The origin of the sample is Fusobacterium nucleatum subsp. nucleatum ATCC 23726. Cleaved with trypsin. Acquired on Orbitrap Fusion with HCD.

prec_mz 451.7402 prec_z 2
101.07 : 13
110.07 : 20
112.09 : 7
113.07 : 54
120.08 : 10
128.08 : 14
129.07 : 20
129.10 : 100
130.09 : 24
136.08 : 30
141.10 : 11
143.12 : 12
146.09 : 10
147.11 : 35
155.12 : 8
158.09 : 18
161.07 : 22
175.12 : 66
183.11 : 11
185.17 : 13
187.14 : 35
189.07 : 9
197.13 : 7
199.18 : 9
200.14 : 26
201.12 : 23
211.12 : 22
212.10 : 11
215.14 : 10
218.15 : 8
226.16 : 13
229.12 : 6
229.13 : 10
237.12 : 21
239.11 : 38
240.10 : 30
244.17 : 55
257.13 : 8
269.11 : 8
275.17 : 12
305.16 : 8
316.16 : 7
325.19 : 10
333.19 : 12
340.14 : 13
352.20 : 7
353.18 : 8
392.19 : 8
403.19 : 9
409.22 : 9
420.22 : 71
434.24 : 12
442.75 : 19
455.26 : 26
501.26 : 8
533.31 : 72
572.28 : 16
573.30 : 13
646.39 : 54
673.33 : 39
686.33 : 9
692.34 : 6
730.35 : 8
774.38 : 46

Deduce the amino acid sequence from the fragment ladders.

Neutral precursor mass: 901.466 Da, from m/z 451.7402 at charge 2+.

y-ion ladder, read starting at the C-terminus, from H2O plus a proton (19.018):
y1 175.12: +156.10 = R
y3 409.22: +234.10 = a mass that would fit A + Y, or F + S, or H + P
y4 572.28: +163.06 = Y
y5 673.33: +101.05 = T
y6 774.38: +101.05 = T
Subtracting the last y ion from MH+: 128.09 = K

These singly charged ions give only part of the sequence: KTTY(234.10 Da)R.

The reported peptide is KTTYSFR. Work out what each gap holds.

234.10: SF, 234.100 by calculation
Peptide mass: 901.466 Da (calculated).

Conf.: confident
Explained peaks:
- 175.12: y1+
- 409.22: y3+
- 572.28: y4+
- 673.33: y5+
- 774.38: y6+
- 158.09: y1-NH3+
- 305.16: y2-NH3+
- 392.19: y3-NH3+
- 112.09: imm(R-NH3)
- 120.08: imm(F)
- 136.08: imm(Y)